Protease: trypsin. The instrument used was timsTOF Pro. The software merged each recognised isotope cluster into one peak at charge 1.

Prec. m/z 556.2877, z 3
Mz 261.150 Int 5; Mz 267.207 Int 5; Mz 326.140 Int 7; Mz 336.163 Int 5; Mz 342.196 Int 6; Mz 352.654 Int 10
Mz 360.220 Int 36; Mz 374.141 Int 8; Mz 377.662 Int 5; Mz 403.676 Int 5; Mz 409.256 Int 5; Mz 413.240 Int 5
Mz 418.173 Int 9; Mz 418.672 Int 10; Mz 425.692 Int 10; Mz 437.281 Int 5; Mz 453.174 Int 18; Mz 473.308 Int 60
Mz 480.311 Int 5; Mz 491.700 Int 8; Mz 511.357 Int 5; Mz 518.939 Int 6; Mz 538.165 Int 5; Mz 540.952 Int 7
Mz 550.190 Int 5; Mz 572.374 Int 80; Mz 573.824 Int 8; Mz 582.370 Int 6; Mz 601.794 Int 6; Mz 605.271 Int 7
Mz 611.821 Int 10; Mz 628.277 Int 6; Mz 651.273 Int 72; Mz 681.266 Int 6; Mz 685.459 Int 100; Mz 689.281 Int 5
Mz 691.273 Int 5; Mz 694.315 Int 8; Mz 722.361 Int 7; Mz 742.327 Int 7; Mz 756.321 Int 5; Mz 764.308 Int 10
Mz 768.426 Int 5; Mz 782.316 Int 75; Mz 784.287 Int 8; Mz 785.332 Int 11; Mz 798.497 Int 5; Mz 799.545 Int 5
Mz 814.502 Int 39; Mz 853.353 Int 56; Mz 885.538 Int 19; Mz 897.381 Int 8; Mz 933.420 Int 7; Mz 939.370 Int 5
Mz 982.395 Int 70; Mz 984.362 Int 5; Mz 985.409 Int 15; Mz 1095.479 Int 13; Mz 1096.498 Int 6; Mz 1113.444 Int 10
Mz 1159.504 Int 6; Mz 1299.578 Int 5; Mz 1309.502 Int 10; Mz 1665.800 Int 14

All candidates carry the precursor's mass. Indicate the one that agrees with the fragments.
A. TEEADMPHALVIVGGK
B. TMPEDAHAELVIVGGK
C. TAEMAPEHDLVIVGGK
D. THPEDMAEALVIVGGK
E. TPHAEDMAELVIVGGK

The answer is E. b and y ions matched to peaks: 7 for A, 11 for B, 7 for C, 10 for D and 14 for E.

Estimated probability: 99%
Peak annotations:
y4	360.220
y5	473.308
y6	572.374
y7	685.459
y8	814.502
y9	885.538
b3	336.163
b6	651.273
b6^2	326.140
b7	782.316
b8	853.353
b9	982.395
b9^2	491.700
b10	1095.479
b7-H2O	764.308
b8-H2O^2	418.173
int. AELV	413.240
int. HAED	453.174
int. PHAEDM	681.266
b8-H2O^2+i	418.672